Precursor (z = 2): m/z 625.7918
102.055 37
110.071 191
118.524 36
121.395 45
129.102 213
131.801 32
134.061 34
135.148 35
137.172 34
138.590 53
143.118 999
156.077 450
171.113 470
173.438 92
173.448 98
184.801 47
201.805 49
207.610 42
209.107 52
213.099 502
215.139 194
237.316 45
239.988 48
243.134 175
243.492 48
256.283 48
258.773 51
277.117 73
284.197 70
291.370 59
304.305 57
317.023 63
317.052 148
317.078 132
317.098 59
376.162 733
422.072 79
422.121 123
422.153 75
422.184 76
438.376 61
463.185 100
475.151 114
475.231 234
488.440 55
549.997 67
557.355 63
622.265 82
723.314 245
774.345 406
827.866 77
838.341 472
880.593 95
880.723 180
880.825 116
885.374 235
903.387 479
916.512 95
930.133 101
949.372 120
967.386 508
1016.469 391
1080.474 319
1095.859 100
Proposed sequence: AVIEDTM[Oxidation]VYGH
Match confidence: 0.99
Modifications: oxidation on M7
Monoisotopic mass: 1249.5649 Da
Error: +3.3 ppm
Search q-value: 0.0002
Protein match: CUB domain-containing protein 1 (CDCP1, Q9H5V8)
Residues: 735-745
Organism: Homo sapiens
Precursor neutral mass: 1249.569 Da
Stretches of unproven order: A1-V2
Interpreted peaks: 102.055: imm. E | 110.071: imm. H | 143.118: a2+ | 156.077: y1+ | 171.113: b2+ | 213.099: y2+ | 215.139: internal IE-CO | 243.134: internal IE | 284.197: b3+ | 376.162: y3+ | 463.185: internal DTM[Oxidation]V | 475.231: y4+ | 622.265: y5+ | 723.314: y6+ | 774.345: y7-CH4SO+ | 838.341: y7+ | 903.387: y8-CH4SO+ | 949.372: y8-H2O+ | 967.386: y8+ | 1016.469: y9-CH4SO+ | 1080.474: y9+

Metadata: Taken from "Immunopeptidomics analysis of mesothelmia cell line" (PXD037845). The sample was taken from Homo sapiens. The peptides were measured without protease digestion. Data were collected on Orbitrap Fusion.